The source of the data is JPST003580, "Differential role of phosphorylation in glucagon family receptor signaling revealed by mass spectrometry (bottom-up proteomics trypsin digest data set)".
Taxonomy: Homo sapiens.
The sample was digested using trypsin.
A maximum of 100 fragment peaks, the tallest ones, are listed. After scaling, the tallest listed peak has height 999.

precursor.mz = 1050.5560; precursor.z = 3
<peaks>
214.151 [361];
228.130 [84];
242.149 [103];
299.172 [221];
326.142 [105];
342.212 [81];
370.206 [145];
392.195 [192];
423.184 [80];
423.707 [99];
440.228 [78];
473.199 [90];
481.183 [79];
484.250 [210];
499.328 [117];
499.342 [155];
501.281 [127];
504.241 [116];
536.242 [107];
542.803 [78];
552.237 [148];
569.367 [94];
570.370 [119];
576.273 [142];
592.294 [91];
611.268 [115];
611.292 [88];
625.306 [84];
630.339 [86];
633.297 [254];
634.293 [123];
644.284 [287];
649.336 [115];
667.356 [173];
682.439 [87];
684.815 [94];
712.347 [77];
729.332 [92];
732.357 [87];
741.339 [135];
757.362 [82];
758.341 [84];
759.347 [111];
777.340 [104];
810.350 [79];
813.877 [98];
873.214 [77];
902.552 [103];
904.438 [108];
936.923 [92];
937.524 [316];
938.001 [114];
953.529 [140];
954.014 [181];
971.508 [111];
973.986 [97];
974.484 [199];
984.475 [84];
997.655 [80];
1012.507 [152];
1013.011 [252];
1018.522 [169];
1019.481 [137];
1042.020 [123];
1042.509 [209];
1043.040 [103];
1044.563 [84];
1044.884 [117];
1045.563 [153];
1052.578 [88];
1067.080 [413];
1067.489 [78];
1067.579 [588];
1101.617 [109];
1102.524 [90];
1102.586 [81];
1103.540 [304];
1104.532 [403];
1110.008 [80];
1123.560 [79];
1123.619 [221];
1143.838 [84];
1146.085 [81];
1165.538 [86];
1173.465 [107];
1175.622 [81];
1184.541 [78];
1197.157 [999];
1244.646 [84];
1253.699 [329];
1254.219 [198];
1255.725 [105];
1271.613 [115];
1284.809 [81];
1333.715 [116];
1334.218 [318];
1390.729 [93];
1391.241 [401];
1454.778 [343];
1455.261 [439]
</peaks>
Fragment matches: 1197.157 is y21^2+, 1067.579 is y19^2+ 13C, 1067.080 is y19^2+, 214.151 is a2, 1454.778 is y26^2+, 1253.699 is y22^2+, 1334.218 is y23^2+ 13C, 644.284 is b6, 299.172 is b3, 1123.619 is y20^2+, 484.250 is b5, 370.206 is b4, 953.529 is y17^2+, 570.370 is y5, 1044.884 is precursor-17^3+, 499.328 is y4, 1333.715 is y23^2+, 971.508 is y9-17, 1101.617 is y10, 904.438 is b8, 242.149 is b2, 1390.729 is y24^2+, 1044.563 is precursor-18^3+, 1244.646 is b11, 757.362 is b7, 342.212 is a4, 542.803 is y10-17^2+
Putative IDs:
1. [Carbamidomethyl]-ALGANC[Carbamidomethyl]IFLNITNSELFILSTTEAPVKR (confidence 0.35)
Observed mass: 3148.646 Da